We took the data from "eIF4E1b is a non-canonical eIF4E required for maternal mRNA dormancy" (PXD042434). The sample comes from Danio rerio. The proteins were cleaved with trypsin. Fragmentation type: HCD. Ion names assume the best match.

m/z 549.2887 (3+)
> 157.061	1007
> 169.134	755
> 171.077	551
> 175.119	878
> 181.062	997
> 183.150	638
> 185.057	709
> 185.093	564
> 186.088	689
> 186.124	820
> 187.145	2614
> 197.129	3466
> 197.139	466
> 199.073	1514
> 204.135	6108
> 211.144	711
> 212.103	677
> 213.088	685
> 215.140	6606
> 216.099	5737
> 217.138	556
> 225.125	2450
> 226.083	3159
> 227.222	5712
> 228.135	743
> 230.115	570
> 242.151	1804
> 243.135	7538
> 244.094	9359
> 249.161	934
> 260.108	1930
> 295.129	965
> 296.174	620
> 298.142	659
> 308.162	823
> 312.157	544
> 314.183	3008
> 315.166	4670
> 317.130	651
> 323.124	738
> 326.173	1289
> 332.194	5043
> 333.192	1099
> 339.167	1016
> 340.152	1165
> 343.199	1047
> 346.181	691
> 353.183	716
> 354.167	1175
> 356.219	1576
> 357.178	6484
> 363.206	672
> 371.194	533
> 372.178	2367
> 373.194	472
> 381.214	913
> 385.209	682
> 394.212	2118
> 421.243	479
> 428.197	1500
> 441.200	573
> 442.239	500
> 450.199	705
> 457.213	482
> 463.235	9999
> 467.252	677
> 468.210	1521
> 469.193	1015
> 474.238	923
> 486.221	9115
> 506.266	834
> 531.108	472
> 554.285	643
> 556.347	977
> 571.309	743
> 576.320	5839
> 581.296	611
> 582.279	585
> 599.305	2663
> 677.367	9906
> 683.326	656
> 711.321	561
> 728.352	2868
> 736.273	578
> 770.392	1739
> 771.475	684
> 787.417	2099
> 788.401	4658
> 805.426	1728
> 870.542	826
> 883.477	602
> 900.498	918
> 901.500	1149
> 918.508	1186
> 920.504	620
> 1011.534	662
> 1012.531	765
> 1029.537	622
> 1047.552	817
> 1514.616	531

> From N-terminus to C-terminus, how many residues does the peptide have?
Length: 14 residues.

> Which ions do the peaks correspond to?
| m/z | ion |
|---|---|
| 204.135 | y_2 |
| 332.194 | y_3 |
| 463.235 | y_4 |
| 576.320 | y_5 |
| 677.367 | y_6 |
| 805.426 | y_7 |
| 918.508 | y_8 |
| 1047.552 | y_9 |
| 244.094 | b_2 |
| 357.178 | b_3 |
| 486.221 | b_4 |
| 599.305 | b_5 |
| 728.352 | b_6 |
| 186.124 | y_2-H2O |
| 314.183 | y_3-H2O |
| 315.166 | y_3-NH3 |
| 787.417 | y_7-H2O |
| 788.401 | y_7-NH3 |
| 394.212 | y_7-H2O²⁺ |
| 900.498 | y_8-H2O |
| 1029.537 | y_9-H2O |
| 226.083 | b_2-H2O |
| 339.167 | b_3-H2O |
| 340.152 | b_3-NH3 |
| 468.210 | b_4-H2O |
| 469.193 | b_4-NH3 |
| 581.296 | b_5-H2O |
| 582.279 | b_5-NH3 |
| 711.321 | b_6-NH3 |
| 216.099 | a_2 |
| 571.309 | a_5 |
| 186.088 | internal QG |
| 187.145 | internal TL-CO |
| 197.129 | internal TL-H2O |
| 212.103 | internal QT-H2O |
| 215.140 | internal TL |
| 225.125 | internal EL-H2O |
| 230.115 | internal QT |
| 242.151 | internal LQ |
| 243.135 | internal EL |
| 260.108 | internal MQ |
| 317.130 | internal MQG |
| 343.199 | internal LQT |
| 346.181 | internal TLM |
| 353.183 | internal ELQ-H2O |
| 354.167 | internal ELQ(+0.98)-H2O |
| 356.219 | internal LQ(+0.98)I |
| 371.194 | internal ELQ |
| 372.178 | internal ELQ(+0.98) |
| 373.194 | internal LMQ |
| 474.238 | internal QTLM |

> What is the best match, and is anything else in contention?
NELQ(+0.98)IELQTLMQGK - 99%

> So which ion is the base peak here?
m/z 463.235 = y_4; the last 4 residues (MQGK), charge 1+.

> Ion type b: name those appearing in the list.
b2, b3, b4, b5 and b6.

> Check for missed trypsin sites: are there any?
No missed cleavages.